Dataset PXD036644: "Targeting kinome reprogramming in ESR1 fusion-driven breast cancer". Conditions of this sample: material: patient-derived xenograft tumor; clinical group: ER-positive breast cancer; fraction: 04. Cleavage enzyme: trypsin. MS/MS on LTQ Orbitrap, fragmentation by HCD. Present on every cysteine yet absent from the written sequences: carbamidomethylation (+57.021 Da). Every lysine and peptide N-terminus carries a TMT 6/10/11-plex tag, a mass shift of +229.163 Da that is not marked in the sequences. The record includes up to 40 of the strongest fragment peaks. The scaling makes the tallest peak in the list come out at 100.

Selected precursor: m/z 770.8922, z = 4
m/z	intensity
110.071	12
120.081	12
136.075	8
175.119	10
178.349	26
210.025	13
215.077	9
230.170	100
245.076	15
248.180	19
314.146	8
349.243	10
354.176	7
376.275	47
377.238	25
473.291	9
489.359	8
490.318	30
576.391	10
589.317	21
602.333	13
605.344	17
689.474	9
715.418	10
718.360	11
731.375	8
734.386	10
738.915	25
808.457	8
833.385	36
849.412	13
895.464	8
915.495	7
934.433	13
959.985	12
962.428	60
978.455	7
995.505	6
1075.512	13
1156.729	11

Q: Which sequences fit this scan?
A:
#1 FPDEDEILEKDEALEDEDNK	99%

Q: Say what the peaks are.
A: 376.275 is y1+ | 490.318 is y2+ | 605.344 is y3+ | 734.386 is y4+ | 849.412 is y5+ | 978.455 is y6+ | 377.238 is b1+ | 589.317 is b3+ | 718.360 is b4+ | 833.385 is b5+ | 962.428 is b6+ | 1075.512 is b7+ | 895.464 is b11++ | 959.985 is b12++ | 995.505 is b13++ | 473.291 is y2-NH3+ | 349.243 is a1+ | 934.433 is a6+ | 245.076 is internal-DE | 602.333 is internal-EKD | 715.418 is internal-LEKD | 731.375 is internal-EKDE | 120.081 is F immonium | 230.170 is cleaved tag

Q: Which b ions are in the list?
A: b1, b3, b4, b5, b6, b7, b11, b12 and b13.

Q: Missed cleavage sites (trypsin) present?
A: The chain stayed uncut after K10, which makes 1.

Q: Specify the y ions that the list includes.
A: y1, y2, y3, y4, y5 and y6.